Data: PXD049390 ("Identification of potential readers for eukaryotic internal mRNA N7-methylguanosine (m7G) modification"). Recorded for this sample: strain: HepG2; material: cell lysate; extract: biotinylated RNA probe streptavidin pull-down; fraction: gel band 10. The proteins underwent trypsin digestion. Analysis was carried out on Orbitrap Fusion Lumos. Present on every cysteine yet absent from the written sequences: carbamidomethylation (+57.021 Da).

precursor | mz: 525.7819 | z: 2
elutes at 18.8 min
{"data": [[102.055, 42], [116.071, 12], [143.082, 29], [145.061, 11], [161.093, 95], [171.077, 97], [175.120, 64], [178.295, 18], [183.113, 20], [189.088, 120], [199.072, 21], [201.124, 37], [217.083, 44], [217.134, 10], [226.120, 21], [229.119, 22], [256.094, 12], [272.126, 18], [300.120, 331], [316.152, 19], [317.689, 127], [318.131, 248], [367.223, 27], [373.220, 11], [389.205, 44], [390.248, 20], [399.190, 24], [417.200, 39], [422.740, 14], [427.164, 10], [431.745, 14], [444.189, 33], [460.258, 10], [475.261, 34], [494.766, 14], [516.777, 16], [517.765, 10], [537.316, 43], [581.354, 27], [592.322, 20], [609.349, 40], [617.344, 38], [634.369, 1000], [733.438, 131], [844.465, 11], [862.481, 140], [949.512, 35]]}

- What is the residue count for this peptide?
  Length: 9 residues.

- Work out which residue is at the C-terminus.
  Arginine (R)

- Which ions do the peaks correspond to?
  - y1, 175.12
- y3, 390.25
- y4, 537.32
- y5, 634.37
- y5^2, 317.69
- y6, 733.44
- y6^2, 367.22
- y7, 862.48
- y7^2, 431.75
- y8, 949.51
- y8^2, 475.26
- b2, 189.09
- b3, 318.13
- b4, 417.20
- y3-NH3, 373.22
- y5-NH3, 617.34
- y7-H2O, 844.47
- y7-H2O^2, 422.74
- b2-H2O, 171.08
- b3-H2O, 300.12
- b4-H2O, 399.19
- a2, 161.09
- a4, 389.21
- precursor-H2O^2, 516.78
- internal SE-H2O, 199.07
- internal EV-CO, 201.12
- internal SE, 217.08
- internal EV, 229.12
- internal SEV, 316.15
- internal PFSK, 460.26
- immonium E, 102.06

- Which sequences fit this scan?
  TSEVPFSKR
Confidence in the match: near certain, 99%

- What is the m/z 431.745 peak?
  m/z 431.745 = y7^2; the last 7 residues (EVPFSKR), charge 2+.